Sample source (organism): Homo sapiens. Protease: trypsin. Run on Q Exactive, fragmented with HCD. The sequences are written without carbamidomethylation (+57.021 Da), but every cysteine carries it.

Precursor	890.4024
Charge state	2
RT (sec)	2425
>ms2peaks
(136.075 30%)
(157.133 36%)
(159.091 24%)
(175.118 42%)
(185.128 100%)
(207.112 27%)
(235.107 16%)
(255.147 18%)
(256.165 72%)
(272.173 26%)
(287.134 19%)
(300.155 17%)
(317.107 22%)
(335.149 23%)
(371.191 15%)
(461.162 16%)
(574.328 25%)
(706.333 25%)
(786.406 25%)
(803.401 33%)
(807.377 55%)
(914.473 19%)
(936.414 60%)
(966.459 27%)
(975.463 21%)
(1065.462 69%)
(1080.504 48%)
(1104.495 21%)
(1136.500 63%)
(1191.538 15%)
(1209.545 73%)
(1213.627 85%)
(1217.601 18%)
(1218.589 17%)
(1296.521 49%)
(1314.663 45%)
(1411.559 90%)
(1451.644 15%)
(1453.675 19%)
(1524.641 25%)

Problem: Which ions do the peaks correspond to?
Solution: 175.12 = y1 | 335.15 = y2 | 706.33 = y6 | 807.38 = y7 | 936.41 = y8 | 1065.46 = y9 | 1136.50 = y10 | 1296.52 = y11 | 1411.56 = y12 | 1524.64 = y13 | 185.13 = b2 | 256.17 = b3 | 157.13 = a2 | 300.16 = int ALD | 371.19 = int AALD

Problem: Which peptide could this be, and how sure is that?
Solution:
#1 LAALDCAEETNSAVCR - 99%

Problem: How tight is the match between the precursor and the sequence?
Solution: m/z calculated: 890.4036. Resulting error: -1.4 ppm.

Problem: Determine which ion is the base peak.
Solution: Assignment for m/z 185.128: b2, i.e. the first 2 residues (LA), charge 1+.

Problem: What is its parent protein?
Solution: Sulfhydryl oxidase 1 (QSOX1, O00391), residues 96 to 111.

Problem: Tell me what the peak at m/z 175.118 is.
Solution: m/z 175.118 is labelled y1, which refers to the last residue (R), charge 1+.